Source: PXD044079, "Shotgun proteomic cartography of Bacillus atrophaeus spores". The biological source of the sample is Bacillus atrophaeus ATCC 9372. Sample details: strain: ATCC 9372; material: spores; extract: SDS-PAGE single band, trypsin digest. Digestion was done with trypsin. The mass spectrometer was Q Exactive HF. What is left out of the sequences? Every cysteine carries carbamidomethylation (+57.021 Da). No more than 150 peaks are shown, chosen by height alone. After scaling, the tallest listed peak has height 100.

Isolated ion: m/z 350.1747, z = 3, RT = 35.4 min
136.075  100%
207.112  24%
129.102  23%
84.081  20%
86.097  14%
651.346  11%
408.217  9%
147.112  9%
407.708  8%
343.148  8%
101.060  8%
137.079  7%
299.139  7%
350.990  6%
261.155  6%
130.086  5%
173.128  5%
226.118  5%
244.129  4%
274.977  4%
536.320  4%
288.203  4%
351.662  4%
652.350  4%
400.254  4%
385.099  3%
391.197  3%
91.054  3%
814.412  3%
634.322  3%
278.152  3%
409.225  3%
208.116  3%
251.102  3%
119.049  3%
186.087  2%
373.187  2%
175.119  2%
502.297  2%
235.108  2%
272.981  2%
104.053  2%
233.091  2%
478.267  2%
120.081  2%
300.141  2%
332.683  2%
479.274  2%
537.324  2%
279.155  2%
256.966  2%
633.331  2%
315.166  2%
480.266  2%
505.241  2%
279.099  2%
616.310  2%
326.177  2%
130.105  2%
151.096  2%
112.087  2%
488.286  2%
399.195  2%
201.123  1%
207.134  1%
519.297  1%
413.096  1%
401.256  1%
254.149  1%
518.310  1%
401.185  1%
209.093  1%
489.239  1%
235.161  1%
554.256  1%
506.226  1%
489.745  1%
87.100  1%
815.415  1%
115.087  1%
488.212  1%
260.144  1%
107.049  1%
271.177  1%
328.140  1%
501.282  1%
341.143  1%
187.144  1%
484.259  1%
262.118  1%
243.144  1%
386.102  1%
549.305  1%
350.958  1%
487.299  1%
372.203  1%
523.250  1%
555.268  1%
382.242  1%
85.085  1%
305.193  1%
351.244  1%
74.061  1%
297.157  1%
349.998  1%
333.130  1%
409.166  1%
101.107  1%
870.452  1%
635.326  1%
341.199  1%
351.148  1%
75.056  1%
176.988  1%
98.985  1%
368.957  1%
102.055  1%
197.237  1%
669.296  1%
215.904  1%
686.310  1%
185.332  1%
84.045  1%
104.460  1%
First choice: AYYDKFNK
Match confidence: 99%
Modified residues: none; Molecular formula: C50H69N11O14; Matched intensity: 60%; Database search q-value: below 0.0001; Taxon: Bacillus atrophaeus; Observed mass: 1047.502 Da; Order not fixed by the main ion series: K5-F6
Labelled peaks: y1^2 (74.061), immonium K-17 (84.081), immonium K-17 isotope (85.085), immonium K (101.107), immonium F (120.081), y1-18 (129.102), y1-17 (130.086), y1-18 isotope (130.105), immonium Y (136.075), immonium Y isotope (137.079), y1 (147.112), a2 (207.112), a2 isotope (208.116), b2 (235.108), y2-18 (243.144), y2-17 (244.129), int. YD-28 (251.102), y2 (261.155), int. FN (262.118), int. YD (279.099), y5^2 (326.177), y3-17 (391.197), y6-17^2 (399.195), y6^2 (407.708), y7^2 (489.239), y7^2 isotope (489.745), int. DKFN (505.241), y4-18 (518.310), y4-17 (519.297), y4 (536.320), y4 isotope (537.324), y5-18 (633.331), y5-17 (634.322), y5-17 isotope (635.326), y5 (651.346), y5 isotope (652.350), y6 (814.412), y6 isotope (815.415)